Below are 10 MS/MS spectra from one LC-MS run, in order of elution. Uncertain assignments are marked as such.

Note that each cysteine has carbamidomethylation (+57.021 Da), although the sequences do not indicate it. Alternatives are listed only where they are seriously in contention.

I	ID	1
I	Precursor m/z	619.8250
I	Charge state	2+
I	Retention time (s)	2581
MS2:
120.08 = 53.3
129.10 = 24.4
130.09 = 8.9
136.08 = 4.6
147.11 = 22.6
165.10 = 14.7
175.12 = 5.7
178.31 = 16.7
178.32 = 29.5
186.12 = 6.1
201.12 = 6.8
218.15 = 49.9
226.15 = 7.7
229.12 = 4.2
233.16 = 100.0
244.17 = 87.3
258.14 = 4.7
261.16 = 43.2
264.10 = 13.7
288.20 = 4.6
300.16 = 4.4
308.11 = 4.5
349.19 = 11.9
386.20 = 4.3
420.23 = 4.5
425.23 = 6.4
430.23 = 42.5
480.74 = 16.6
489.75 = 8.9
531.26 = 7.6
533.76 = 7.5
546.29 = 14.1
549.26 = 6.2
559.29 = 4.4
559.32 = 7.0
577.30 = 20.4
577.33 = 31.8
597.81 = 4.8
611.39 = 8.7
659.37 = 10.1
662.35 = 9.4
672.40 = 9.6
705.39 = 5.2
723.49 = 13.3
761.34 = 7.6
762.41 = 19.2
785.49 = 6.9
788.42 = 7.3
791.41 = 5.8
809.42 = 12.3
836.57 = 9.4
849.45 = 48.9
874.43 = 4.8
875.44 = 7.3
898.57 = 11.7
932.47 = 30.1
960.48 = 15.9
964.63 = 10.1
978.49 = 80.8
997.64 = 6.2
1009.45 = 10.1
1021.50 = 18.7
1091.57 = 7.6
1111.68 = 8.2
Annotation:
y1 +K	147.11
y2 +A	218.15
y4 +PD	430.23
y5 +F	577.30
y6 +K	705.39
y7 +G	762.41
y8 +S	849.45
y8++	425.23
y9 +E	978.49
y9++	489.75
y10 +L	1091.57
y10++	546.29
b2 +FL	261.16
b6	662.35
b7 +F	809.42
b9 +PD	1021.50
y1-H2O	129.10
y1-NH3	130.09
y2-NH3	201.12
y5-H2O	559.29
y9-H2O	960.48
y9-H2O++	480.74
b7-H2O	791.41
a2	233.16
internal-GK	186.12
internal-SGKF	420.23
imm(F)	120.08
Best hit: FLESGKFPDAK
Conf.: 0.99

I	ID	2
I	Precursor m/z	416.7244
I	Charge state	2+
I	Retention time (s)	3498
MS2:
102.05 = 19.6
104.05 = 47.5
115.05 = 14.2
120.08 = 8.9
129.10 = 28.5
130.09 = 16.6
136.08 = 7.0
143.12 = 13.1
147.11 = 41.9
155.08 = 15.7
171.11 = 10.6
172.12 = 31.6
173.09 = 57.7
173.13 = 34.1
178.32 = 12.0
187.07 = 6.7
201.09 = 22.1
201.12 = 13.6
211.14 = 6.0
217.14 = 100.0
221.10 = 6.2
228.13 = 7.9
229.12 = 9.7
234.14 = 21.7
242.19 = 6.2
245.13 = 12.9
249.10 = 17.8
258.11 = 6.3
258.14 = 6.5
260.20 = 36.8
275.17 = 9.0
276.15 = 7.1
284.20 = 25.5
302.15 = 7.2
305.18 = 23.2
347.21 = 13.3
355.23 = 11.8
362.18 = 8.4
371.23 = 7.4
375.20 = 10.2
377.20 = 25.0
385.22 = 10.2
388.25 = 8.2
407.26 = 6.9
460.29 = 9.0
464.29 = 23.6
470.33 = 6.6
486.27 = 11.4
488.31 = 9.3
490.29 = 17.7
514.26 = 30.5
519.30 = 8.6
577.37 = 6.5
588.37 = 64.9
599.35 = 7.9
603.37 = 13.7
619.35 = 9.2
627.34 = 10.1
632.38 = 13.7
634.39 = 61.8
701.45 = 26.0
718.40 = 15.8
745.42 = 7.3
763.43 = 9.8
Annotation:
y1 +K	147.11
y2 +E	276.15
y3 +T	377.20
y4 +L	490.29
y5 +L	603.37
y6 +D	718.40
b1 +[Carbamyl]-A	115.05
y1-H2O	129.10
y1-NH3	130.09
y2-H2O	258.14
imm(E)	102.05
Best hit: [Carbamyl]-ADLLTEK
Conf.: 0.40
Competing matches: another sequence or form, probability 0.60

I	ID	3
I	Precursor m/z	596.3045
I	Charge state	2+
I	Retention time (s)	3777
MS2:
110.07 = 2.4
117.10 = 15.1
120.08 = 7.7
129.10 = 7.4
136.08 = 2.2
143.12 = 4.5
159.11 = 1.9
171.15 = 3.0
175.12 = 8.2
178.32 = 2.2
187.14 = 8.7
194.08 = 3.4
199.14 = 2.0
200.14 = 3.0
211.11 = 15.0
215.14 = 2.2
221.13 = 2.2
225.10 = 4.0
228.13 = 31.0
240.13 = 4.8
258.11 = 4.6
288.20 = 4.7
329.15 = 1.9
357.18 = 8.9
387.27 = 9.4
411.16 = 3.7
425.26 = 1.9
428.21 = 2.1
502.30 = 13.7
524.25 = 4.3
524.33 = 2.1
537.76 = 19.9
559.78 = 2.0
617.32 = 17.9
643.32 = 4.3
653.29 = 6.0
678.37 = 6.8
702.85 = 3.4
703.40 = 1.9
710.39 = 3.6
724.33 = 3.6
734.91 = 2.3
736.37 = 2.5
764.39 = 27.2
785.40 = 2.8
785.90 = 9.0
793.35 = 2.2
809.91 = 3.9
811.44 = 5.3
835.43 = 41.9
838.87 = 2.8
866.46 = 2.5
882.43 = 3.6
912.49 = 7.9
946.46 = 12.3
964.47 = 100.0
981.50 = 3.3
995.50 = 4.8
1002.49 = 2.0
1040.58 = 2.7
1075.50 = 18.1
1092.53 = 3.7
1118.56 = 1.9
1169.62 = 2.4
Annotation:
y1 +R	175.12
y2 +I	288.20
y3 +V	387.27
y4 +D	502.30
y5 +D	617.32
y6 +F	764.39
y7 +A	835.43
y8 +E	964.47
y9 +Q	1092.53
b2 +VQ	228.13
b3 +E	357.18
b4 +A	428.21
y8-H2O	946.46
y9-NH3	1075.50
y9-H2O++	537.76
b2-NH3	211.11
a2	200.14
internal-QE	258.11
internal-QEA	329.15
imm(F)	120.08
Best hit: VQEAFDDVIR
Conf.: 0.99

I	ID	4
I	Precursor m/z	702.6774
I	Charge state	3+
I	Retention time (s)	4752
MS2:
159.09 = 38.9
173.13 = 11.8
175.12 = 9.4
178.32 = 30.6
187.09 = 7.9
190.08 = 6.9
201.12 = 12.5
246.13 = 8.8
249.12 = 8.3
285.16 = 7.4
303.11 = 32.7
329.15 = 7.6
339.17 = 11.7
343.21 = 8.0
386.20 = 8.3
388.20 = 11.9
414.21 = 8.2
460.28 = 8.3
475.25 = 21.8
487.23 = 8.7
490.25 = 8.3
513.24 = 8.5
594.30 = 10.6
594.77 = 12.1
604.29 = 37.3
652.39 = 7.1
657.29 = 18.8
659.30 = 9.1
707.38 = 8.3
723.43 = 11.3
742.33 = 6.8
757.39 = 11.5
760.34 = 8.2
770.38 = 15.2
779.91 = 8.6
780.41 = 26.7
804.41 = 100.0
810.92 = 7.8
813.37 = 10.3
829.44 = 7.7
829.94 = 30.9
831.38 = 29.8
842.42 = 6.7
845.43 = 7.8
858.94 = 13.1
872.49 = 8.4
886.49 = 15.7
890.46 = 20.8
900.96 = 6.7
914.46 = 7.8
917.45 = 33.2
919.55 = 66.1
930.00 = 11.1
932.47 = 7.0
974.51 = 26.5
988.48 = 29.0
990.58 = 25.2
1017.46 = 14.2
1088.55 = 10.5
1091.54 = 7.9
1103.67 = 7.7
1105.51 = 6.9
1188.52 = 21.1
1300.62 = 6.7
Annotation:
y4	475.25
y5 +E	604.29
y7 +TV	804.41
y9 +GL	974.51
y10 +N	1088.55
b3 +YLH	414.21
b5 +NM	659.30
b6 +T	760.34
b7 +A	831.38
b8 +W	1017.46
b10 +NG	1188.52
b10++	594.77
y3-H2O	386.20
b6-H2O	742.33
b7-H2O	813.37
internal-NGL	285.16
internal-EAQ	329.15
imm(W)	159.09
Best hit: YLHNMTAWNGLTVEAQEK selected as M+1
Conf.: 0.99

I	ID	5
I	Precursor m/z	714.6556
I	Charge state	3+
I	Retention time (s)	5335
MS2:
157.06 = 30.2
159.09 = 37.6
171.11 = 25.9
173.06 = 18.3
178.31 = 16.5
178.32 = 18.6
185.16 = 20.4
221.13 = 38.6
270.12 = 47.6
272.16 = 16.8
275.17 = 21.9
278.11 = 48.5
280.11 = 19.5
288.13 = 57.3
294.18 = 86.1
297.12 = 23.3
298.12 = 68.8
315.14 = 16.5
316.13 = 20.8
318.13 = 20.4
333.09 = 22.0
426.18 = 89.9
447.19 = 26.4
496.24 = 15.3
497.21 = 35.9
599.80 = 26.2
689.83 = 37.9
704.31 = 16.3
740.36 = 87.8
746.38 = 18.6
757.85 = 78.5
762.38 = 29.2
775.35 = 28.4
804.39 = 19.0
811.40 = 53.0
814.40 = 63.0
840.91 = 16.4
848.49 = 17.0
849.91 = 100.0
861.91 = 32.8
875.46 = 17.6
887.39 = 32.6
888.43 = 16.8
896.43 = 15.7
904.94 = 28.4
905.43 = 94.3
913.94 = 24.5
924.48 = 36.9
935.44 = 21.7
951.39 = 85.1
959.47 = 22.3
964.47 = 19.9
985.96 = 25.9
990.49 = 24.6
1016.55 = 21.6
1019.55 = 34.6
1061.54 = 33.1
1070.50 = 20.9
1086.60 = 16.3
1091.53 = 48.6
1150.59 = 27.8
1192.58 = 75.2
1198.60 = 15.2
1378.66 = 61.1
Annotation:
y6	762.38
y7 +L	875.46
y8 +D	990.49
y9 +T	1091.53
y10 +T	1192.58
y11 +W	1378.66
y11++	689.83
y12++ +I	746.38
y15++ +SET	904.94
b2 +GD	173.06
b3 +C	333.09
y15-NH3++	896.43
imm(W)	159.09
y15++ isotope	905.43
Best hit: GDCSETIWTTDLSHEYVK selected as M+1
Conf.: 0.99

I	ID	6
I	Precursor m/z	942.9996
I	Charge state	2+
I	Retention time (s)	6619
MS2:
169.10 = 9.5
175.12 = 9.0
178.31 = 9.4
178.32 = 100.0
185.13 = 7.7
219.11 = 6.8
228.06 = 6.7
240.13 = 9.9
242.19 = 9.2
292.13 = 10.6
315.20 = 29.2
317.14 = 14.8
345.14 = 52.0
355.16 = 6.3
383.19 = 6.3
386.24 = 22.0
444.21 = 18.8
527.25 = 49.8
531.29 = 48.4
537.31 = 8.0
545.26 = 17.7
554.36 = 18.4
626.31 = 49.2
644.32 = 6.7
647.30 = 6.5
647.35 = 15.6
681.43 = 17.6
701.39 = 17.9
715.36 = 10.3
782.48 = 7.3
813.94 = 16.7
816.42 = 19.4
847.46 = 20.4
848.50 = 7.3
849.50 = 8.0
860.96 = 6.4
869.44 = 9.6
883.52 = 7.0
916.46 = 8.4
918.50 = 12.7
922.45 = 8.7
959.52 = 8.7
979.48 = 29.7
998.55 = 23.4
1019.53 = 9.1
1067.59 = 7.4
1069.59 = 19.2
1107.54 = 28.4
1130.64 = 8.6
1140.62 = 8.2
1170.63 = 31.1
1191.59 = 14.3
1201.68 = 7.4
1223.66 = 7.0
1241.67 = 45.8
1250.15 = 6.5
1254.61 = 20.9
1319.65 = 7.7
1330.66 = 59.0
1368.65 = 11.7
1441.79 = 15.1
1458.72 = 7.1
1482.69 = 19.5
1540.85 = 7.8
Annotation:
y3 +PAK	315.20
y4 +A	386.24
y7 +PVV	681.43
y8 +T	782.48
y9 +T	883.52
y10 +D	998.55
y11 +A	1069.59
y12 +T	1170.63
y13 +A	1241.67
y15 +TV	1441.79
y16 +V	1540.85
b3 +[Carbamyl]-SDV	345.14
b4 +V	444.21
b5 +T	545.26
b6 +V	644.32
b7 +A	715.36
y13-H2O	1223.66
b2-H2O	228.06
b5-H2O	527.25
b6-H2O	626.31
b9-H2O	869.44
a3	317.14
internal-AP	169.10
internal-APA	240.13
Best hit: [Carbamyl]-SDVVTVATADTTPVVAPAK
Conf.: 0.90

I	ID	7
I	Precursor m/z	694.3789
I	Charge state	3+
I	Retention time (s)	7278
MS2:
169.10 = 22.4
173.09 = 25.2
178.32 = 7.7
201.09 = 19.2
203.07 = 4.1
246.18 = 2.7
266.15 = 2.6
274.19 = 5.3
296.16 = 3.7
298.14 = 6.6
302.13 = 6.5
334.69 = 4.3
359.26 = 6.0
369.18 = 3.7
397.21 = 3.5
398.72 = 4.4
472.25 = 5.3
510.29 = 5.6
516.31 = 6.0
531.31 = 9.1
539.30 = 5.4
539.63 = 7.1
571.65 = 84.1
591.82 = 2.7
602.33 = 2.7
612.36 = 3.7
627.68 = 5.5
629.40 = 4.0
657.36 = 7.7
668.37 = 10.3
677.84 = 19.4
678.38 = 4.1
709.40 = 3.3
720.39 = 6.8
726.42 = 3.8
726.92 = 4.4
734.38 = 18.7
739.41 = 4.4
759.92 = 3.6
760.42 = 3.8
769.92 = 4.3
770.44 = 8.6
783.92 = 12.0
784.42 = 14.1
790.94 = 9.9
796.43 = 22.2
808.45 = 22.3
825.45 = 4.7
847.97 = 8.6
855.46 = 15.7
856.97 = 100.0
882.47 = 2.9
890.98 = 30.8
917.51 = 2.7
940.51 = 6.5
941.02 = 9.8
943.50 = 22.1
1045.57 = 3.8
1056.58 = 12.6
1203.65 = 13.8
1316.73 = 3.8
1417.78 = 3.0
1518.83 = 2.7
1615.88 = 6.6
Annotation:
y2 +VK	246.18
y3 +L	359.26
y5 +GD	531.31
y6 +H	668.37
y6++	334.69
y7 +A	739.41
y8 +G	796.43
y8++	398.72
y9 +F	943.50
y9++	472.25
y10 +L	1056.58
y11 +F	1203.65
y11++	602.33
y12 +L	1316.73
y13 +T	1417.78
y13++	709.40
y14 +T	1518.83
y14++	759.92
y15 +P	1615.88
y15++	808.45
y16++ +P	856.97
y18++ +PA	941.02
y18+++	627.68
b2 +AE	201.09
b3 +P	298.14
b4 +A	369.18
y16-H2O++	847.97
a2	173.09
internal-PA	169.10
internal-PAP	266.15
internal-PPT	296.16
internal-PPTT	397.21
internal-PPTTL	510.29
internal-PPTTLF	657.36
y14++ isotope	760.42
Best hit: AEPAPPTTLFLFGAHGDLVK
Conf.: 0.90

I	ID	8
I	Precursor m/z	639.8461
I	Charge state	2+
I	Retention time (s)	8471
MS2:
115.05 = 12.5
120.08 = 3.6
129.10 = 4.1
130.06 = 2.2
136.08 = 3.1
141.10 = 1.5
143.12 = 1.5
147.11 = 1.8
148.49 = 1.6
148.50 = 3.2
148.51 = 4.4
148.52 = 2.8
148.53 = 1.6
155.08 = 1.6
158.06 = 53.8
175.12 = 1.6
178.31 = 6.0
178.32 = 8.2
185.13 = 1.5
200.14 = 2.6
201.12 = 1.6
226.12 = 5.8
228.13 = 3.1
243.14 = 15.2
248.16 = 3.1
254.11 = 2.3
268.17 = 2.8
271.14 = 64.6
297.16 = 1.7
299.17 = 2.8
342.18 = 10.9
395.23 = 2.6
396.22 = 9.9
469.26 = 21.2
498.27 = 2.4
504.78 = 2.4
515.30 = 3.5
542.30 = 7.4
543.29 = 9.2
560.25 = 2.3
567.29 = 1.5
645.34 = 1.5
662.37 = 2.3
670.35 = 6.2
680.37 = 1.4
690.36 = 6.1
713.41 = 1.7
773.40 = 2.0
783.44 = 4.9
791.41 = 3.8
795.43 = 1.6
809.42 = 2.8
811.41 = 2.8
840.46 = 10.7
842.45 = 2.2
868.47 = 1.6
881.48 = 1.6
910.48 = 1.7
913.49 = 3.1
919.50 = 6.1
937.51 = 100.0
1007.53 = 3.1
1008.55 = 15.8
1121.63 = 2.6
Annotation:
y1 +K	147.11
y2 +T	248.16
y3 +F	395.23
y4 +F	542.30
y5 +Q	670.35
y6 +L	783.44
y7 +G	840.46
y8 +P	937.51
y8++	469.26
y9 +A	1008.55
y9++	504.78
y10 +I	1121.63
b1 +[Carbamyl]-N	158.06
b2 +I	271.14
b3 +A	342.18
y1-H2O	129.10
y8-H2O	919.50
b2-NH3	254.11
a1	130.06
a2	243.14
internal-PG	155.08
internal-IA	185.13
internal-APG	226.12
internal-PGL	268.17
internal-GLQ	299.17
internal-PGLQ	396.22
internal-PGLQF	543.29
internal-PGLQFF	690.36
imm(F)	120.08
Best hit: [Carbamyl]-NIAPGLQFFTK
Conf.: 0.85
Competing matches: another sequence or form, probability 0.15

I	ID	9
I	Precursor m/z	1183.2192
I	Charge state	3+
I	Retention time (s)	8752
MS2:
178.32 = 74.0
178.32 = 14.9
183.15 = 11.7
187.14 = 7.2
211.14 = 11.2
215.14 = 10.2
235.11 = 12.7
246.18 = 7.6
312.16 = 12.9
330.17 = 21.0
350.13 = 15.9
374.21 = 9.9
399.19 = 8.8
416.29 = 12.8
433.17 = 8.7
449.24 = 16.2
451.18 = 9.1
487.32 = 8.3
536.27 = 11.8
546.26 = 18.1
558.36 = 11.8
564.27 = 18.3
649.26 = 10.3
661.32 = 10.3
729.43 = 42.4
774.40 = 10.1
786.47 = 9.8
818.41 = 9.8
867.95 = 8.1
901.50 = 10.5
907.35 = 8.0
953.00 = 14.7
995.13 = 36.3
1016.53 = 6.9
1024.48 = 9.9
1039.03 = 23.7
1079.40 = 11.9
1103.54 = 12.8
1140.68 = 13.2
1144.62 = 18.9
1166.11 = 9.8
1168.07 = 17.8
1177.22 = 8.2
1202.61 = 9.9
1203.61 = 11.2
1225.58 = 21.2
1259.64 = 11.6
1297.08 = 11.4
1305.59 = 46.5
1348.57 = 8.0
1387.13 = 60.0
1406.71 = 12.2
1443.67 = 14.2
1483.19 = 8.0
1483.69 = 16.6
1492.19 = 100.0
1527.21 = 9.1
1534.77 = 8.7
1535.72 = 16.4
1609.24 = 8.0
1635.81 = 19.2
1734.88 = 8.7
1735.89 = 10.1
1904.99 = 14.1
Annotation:
y2 +VK	246.18
y4 +GL	416.29
y5 +A	487.32
y6 +A	558.36
y8 +VE	786.47
y9 +D	901.50
y10 +D	1016.53
y11 +K	1144.62
y12 +D	1259.64
y13 +F	1406.71
y14 +Q	1534.77
y15 +T	1635.81
y15++	818.41
y16 +V	1734.88
y16++	867.95
y18 +GL	1904.99
y18++	953.00
y20++ +GD	1039.03
y21++ +E	1103.54
y22++ +E	1168.07
y23++ +D	1225.58
y24++ +C	1305.59
y25++ +Y	1387.13
y26++ +I	1443.67
y27++ +P	1492.19
y28++ +S	1535.72
y29++ +F	1609.24
b2 +LT	215.14
b3 +D	330.17
b5 +FS	564.27
b6 +P	661.32
b7 +I	774.40
y24-NH3++	1297.08
y27-H2O++	1483.19
y27-NH3++	1483.69
y28-NH3++	1527.21
b3-H2O	312.16
b5-H2O	546.26
a2	187.14
a5	536.27
precursor-NH3+++	1177.22
internal-PI-CO	183.15
internal-PI	211.14
internal-FS	235.11
internal-DFS	350.13
internal-PIY	374.21
internal-TDFS	451.18
internal-PIYCD	649.26
y16 isotope	1735.89
Best hit: LTDFSPIYCDEEGDGLVTQFDKDDVEAAGLVK selected as M+1
Conf.: 0.99

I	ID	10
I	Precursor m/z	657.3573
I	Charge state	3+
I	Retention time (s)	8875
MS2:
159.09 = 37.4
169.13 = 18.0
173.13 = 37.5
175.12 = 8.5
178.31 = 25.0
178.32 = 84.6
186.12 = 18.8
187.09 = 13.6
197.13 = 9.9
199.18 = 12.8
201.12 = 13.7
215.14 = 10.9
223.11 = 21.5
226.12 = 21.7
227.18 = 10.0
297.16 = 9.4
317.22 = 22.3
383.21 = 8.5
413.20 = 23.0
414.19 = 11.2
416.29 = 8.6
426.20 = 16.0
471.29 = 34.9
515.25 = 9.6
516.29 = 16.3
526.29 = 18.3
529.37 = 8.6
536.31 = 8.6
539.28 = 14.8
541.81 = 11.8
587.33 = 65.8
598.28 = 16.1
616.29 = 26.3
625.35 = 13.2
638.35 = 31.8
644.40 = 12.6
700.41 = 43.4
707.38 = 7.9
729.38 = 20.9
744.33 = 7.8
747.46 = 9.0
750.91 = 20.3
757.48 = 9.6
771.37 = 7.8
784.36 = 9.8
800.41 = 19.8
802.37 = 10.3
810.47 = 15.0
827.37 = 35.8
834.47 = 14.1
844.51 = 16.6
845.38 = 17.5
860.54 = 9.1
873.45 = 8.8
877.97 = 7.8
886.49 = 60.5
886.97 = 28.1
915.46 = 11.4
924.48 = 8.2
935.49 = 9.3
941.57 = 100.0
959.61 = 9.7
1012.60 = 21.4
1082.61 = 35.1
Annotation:
y3 +GKI	317.22
y4 +V	416.29
y5 +L	529.37
y6 +D	644.40
y7 +L	757.48
y8 +S	844.51
y9 +P	941.57
y9++	471.29
y10 +A	1012.60
b6	744.33
b7 +T	845.38
b7-H2O	827.37
b7-H2O++	414.19
internal-PSLD	413.20
internal-PSLDL	526.29
internal-PSLDLV	625.35
imm(W)	159.09
Best hit: [Carbamyl]-WKEGEATLAPSLDLVGKI
Conf.: 0.90

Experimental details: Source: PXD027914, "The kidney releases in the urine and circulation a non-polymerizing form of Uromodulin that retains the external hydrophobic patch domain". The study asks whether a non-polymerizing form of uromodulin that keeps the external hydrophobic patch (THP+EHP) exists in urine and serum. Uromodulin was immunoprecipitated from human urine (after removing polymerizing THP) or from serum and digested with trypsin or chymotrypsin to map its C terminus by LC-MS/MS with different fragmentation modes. The peptides come from proteins digested with trypsin. Acquired with HCD fragmentation.